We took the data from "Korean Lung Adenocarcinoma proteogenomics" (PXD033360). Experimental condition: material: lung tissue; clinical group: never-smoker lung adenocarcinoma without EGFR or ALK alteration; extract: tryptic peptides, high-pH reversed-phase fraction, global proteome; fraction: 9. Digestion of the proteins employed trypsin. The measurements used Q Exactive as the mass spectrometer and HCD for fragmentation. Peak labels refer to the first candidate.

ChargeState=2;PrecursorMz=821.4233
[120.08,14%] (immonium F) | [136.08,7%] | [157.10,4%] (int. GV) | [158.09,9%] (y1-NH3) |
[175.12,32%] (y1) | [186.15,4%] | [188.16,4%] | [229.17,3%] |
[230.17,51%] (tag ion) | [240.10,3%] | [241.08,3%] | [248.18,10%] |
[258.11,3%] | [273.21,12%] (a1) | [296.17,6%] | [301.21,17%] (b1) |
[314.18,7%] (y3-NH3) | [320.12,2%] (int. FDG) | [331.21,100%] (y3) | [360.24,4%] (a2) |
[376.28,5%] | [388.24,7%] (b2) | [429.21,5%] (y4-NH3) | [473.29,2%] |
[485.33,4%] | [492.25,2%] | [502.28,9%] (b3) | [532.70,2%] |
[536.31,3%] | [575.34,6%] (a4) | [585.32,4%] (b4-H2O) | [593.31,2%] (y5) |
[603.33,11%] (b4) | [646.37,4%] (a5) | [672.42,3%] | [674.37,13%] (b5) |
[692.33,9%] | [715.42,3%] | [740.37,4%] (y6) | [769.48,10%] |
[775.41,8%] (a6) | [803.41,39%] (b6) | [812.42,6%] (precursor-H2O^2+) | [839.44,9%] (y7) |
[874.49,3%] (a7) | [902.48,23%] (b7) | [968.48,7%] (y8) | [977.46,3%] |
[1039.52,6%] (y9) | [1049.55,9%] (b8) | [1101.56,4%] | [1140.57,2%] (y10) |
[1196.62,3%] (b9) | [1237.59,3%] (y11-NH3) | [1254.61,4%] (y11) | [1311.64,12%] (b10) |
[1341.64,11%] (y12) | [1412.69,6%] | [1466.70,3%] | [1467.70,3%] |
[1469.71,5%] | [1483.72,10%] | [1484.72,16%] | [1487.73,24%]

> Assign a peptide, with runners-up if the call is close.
{"(+229.16)-ASNTAEVFFDGVR": "very strong, 99%"}

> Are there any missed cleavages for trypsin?
Zero missed sites.

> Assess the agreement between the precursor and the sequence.
The theoretical value, m/z 821.4253, yields a relative error of -2.5 ppm.

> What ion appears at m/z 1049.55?
m/z 1049.55 = b8; the first 8 residues (ASNTAEVF), charge 1+.

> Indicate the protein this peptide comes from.
Very long-chain specific acyl-CoA dehydrogenase, mitochondrial (ACADVL, P49748), residues 304 to 316.